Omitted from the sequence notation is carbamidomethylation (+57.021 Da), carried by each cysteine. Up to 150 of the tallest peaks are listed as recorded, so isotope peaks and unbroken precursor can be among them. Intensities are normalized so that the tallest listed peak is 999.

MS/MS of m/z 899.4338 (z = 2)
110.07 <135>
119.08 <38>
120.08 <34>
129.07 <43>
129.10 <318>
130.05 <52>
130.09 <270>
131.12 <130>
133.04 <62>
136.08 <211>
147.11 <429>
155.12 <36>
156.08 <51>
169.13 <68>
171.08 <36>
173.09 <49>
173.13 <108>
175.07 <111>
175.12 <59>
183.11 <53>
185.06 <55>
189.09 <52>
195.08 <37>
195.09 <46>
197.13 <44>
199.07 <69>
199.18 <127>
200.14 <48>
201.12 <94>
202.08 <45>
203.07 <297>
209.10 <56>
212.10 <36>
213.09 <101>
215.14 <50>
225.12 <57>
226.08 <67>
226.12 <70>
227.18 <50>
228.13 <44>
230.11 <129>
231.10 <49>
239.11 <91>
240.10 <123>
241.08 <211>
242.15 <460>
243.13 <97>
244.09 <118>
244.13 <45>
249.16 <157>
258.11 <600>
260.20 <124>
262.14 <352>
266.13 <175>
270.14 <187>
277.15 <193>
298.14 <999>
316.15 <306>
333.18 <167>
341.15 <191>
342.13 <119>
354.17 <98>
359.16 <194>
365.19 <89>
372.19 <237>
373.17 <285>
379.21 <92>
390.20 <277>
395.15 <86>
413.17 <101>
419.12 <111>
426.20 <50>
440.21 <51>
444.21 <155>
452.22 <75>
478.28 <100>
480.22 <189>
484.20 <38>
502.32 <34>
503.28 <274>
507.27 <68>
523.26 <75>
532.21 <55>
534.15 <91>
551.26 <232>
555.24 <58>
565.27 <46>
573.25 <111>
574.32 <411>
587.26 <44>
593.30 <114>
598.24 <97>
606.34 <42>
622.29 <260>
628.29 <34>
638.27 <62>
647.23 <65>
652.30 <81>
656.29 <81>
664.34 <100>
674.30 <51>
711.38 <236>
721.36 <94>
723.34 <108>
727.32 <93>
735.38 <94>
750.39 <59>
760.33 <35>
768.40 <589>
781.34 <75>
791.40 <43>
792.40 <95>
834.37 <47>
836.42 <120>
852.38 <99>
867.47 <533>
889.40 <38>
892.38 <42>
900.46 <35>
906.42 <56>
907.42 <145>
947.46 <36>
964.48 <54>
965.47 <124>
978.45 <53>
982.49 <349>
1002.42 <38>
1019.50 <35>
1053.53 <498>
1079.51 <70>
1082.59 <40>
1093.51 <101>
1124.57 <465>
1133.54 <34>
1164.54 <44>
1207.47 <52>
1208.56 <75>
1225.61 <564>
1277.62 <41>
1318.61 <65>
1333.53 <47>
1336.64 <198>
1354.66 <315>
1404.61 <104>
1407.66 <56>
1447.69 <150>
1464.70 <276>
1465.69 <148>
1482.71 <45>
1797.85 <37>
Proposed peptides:
1) DSIQETAADVGHAIQDK - 0.99
Theoretical neutral mass: 1796.8541 Da | Precursor error: -0.6 ppm | Intensity explained: 62% | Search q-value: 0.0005 | Measured neutral mass: 1796.853 Da | Order not shown by the fragments: D1-S2
Peaks accounted for:
298.14 b3-H2O
258.11 internal-QE
768.40 y7
1225.61 y12
867.47 y8
1053.53 y10
1124.57 y11
242.15 internal-IQ
147.11 y1
574.32 y5
262.14 y2
982.49 y9
129.10 y1-H2O
1354.66 y13
316.15 b3
203.07 b2
373.17 y3-NH3
390.20 y3
1464.70 y14-H2O
503.28 y4
130.09 y1-NH3
372.19 y3-H2O
711.38 y6
1336.64 y13-H2O
359.16 internal-QET
341.15 internal-QET-H2O
266.13 internal-GHA
444.21 b4
110.07 imm(H)
230.11 internal-QE-CO
965.47 y9-NH3
240.10 internal-QE-H2O
244.09 internal-QD
175.07 a2
573.25 b5
173.13 internal-SI-CO
213.09 internal-ET-H2O
201.12 internal-SI
727.32 b7-H2O
379.21 internal-GHAI
365.19 internal-VGHA
656.29 b6-H2O
750.39 y7-H2O
555.24 b5-H2O
209.10 internal-HA
185.06 b2-H2O
964.48 y9-H2O
183.11 internal-SI-H2O
674.30 b6
426.20 b4-H2O
231.10 internal-ET
173.09 internal-TA
195.09 internal-GH
1482.71 y14
244.13 y2-H2O
1797.85 precursor

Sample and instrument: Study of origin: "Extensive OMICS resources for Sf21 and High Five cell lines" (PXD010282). The study's record names Spodoptera frugiperda and Trichoplusia ni. Sample conditions: strain: Sf21; material: cells; extract: tryptic peptides, high pH reversed-phase prefractionated; method: MaxQuant Andromeda peak list, HCD FTMS. Proteins were proteolysed with trypsin. Multiply charged fragments may be listed at their singly charged m/z, since the data were charge-deconvoluted.